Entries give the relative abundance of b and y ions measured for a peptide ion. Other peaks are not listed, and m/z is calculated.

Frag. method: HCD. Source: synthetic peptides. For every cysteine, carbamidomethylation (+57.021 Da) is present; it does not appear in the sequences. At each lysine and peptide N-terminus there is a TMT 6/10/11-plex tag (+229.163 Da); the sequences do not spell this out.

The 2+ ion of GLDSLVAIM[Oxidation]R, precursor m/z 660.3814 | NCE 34
175.119  55 y1
287.192  15 b1
322.154  3 y2
400.276  14 b2
435.238  2 y3
506.276  2 y4
515.303  100 b3
602.335  12 b4
605.344  3 y5
715.419  39 b5
805.460  18 y7
814.487  34 b6
885.524  47 b7
920.487  3 y8
998.608  16 b8
1145.644  4 b9

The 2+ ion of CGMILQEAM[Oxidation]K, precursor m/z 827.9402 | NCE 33
376.276  70 y1
390.201  62 b1
447.222  28 b2
523.311  13 y2
578.263  98 b3
594.348  26 y3
691.347  100 b4
723.391  17 y4
804.431  73 b5
851.449  21 y5
932.490  47 b6
964.534  21 y6
1061.532  41 b7
1077.618  8 y7
1132.569  24 b8
1265.679  9 y9
1279.605  7 b9

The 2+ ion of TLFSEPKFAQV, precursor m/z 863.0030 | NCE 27
246.145  2 y2
331.218  33 b1
444.302  37 b2
591.370  30 b3
631.381  20 b7^2
678.402  15 b4
697.898  2 y10^2
704.916  41 b8^2
740.434  63 b9^2
804.464  100 b10^2
807.445  64 b5
821.508  2 y5
904.498  2 b6
918.561  64 y6
1047.604  8 y7
1134.636  17 y8
1281.704  17 y9
1394.788  10 y10
1479.861  1 b9

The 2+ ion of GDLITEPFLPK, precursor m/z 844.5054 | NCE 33
287.192  2 b1
376.276  7 y1
402.219  30 b2
473.328  100 y2
515.303  25 b3
586.413  11 y3
628.387  29 b4
729.434  15 b5
733.481  3 y4
830.534  44 y5
858.477  48 b6
955.530  4 b7
959.576  5 y6
1060.624  12 y7
1102.598  17 b8
1173.708  3 y8
1215.682  19 b9
1286.792  4 y9

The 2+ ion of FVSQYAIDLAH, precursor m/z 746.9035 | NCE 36
156.077  100 y1
227.114  30 y2
340.198  6 y3
377.239  14 b1
455.225  4 y4
476.307  14 b2
563.339  7 b3
568.309  1 y5
691.398  27 b4
854.461  15 b5
925.498  17 b6
1038.582  4 b7
1153.609  19 b8
1266.693  3 b9
1337.730  2 b10

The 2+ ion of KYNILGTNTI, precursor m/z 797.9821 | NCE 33
132.102  2 y1
233.150  16 y2
347.193  5 y3
448.240  1 y4
505.262  4 y5
545.855  87 b5^2
574.366  52 b6^2
587.428  16 b1
618.346  5 y6
624.889  64 b7^2
681.911  100 b8^2
732.435  69 b9^2
750.491  5 b2
864.534  18 b3
977.618  23 b4
1090.703  22 b5
1147.724  11 b6
1248.772  8 b7
1362.815  4 b8

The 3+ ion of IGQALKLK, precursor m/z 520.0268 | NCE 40
343.254  48 b1
376.276  81 y1
400.276  19 b2
423.812  10 y3^2
480.355  16 y4^2
489.360  49 y2
515.873  21 y5^2
528.334  33 b3
535.360  31 b6^2
579.902  10 y6^2
591.902  14 b7^2
599.371  33 b4
608.413  100 y7^2
712.456  20 b5
846.618  14 y3
959.702  8 y4
1030.739  8 y5
1069.713  2 b6
1215.819  6 y7

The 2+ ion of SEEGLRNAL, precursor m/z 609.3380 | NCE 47
132.102  16 y1
203.139  11 y2
317.202  33 b1
446.245  52 b2
451.251  17 b6^2
473.283  11 y4
508.272  5 b7^2
543.791  1 b8^2
575.287  41 b3
586.367  2 y5
632.309  100 b4
643.389  20 y6
745.393  21 b5
772.431  9 y7
901.474  4 y8

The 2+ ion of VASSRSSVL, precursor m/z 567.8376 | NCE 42
132.102  24 y1
231.170  42 y2
329.239  100 b1
365.724  76 b5^2
400.276  79 b2
405.234  6 y4
409.240  15 b6^2
452.756  48 b7^2
487.308  73 b3
502.290  30 b8^2
561.336  9 y5
574.340  52 b4
648.367  15 y6
735.400  18 y7
806.437  79 y8

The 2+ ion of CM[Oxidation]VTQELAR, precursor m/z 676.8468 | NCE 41
175.119  100 y1
246.156  12 y2
359.240  41 y3
390.201  50 b1
488.283  8 y4
537.236  10 b2
616.341  25 y5
636.305  12 b3
717.389  18 y6
737.352  7 b4
816.457  21 y7
865.411  6 b5
994.453  7 b6
1107.538  1 b7

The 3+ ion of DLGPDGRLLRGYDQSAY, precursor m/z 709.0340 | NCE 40
182.081  67 y1
253.118  17 y2
340.150  1 y3
345.197  98 b1
458.281  33 b2
468.209  1 y4
470.756  18 b7^2
515.303  56 b3
527.298  4 b8^2
583.840  6 b9^2
612.355  6 b4
699.860  69 y12^2
727.382  100 b5
771.933  3 b12^2
784.404  4 b6
829.447  9 b13^2
834.410  2 y15^2
890.952  12 y16^2
893.476  2 b14^2
1072.506  3 y9
1185.590  6 y10